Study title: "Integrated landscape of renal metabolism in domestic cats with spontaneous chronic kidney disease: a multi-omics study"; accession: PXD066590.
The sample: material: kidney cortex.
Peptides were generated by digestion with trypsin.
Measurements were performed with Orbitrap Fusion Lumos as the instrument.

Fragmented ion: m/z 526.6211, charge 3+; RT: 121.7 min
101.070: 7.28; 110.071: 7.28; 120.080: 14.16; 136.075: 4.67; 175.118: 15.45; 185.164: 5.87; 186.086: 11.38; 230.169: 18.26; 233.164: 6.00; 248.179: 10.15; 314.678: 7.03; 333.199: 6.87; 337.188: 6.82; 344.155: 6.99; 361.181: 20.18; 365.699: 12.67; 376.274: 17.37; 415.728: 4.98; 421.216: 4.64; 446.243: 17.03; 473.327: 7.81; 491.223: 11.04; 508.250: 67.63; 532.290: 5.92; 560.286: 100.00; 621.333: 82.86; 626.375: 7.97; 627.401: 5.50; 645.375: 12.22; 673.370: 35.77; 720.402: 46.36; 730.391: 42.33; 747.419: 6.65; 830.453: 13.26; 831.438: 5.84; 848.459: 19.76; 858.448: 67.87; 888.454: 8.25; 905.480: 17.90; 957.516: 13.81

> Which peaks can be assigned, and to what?
- y1 +R, 175.118
- y3 +GE, 361.181
- y4 +F, 508.250
- y5 +L, 621.333
- y6 +V, 720.402
- y7 +Q, 848.459
- y8 +G, 905.480
- b2 +(+229.16)-SE, 446.243
- b3 +N, 560.286
- b4 +L, 673.370
- b5 +G, 730.391
- b6 +Q, 858.448
- b7 +V, 957.516
- y3-NH3, 344.155
- y4-NH3, 491.223
- y7-H2O, 830.453
- y7-NH3, 831.438
- y7-H2O 2+, 415.728
- y8-NH3, 888.454
- a3, 532.290
- a4, 645.375
- internal GQ, 186.086
- Q immonium, 101.070
- F immonium, 120.080
- whole tag, 230.169

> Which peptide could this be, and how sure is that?
(+229.16)-SENLGQVLFGER (firm, 99%)

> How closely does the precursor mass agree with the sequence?
The m/z should be 526.6210 in theory, so the error is +0.2 ppm.

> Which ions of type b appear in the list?
b2, b3, b4, b5, b6 and b7.